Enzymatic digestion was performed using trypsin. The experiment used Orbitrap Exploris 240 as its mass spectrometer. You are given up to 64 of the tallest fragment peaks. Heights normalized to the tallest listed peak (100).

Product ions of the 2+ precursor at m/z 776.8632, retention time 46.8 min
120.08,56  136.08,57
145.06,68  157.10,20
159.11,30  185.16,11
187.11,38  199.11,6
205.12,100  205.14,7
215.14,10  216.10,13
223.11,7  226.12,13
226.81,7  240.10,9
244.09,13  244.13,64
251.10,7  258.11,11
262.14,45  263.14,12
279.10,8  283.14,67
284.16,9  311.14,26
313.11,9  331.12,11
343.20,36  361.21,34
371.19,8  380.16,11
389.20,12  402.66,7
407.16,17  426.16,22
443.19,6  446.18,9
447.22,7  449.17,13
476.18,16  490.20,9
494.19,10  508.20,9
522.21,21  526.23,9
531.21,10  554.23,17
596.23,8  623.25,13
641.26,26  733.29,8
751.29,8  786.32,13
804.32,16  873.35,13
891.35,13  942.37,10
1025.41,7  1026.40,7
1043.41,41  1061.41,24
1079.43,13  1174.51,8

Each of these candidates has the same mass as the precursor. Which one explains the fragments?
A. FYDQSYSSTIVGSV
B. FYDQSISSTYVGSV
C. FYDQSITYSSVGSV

A

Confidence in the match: near certain, 99%
Interpreted peaks: y2 = 205.12, y3 = 262.14, y4 = 361.21, b2 = 311.14, b3 = 426.16, b4 = 554.23, b5 = 641.26, b6 = 804.32, b7 = 891.35, b9 = 1079.43, y2-H2O = 187.11, y3-H2O = 244.13, y4-H2O = 343.20, b5-H2O = 623.25, b7-H2O = 873.35, b9-H2O = 1061.41, b10-H2O = 1174.51, a2 = 283.14, a4 = 526.23, internal-GS = 145.06, internal-VG = 157.10, internal-TI = 215.14, internal-QS = 216.10, internal-SY-CO = 223.11, internal-DQ = 244.09, internal-SY = 251.10, internal-YD = 279.10, internal-DQS-H2O = 313.11, internal-DQS = 331.12, internal-SSTI = 389.20, internal-YDQ = 407.16, internal-YDQS = 494.19, imm. F = 120.08, imm. Y = 136.08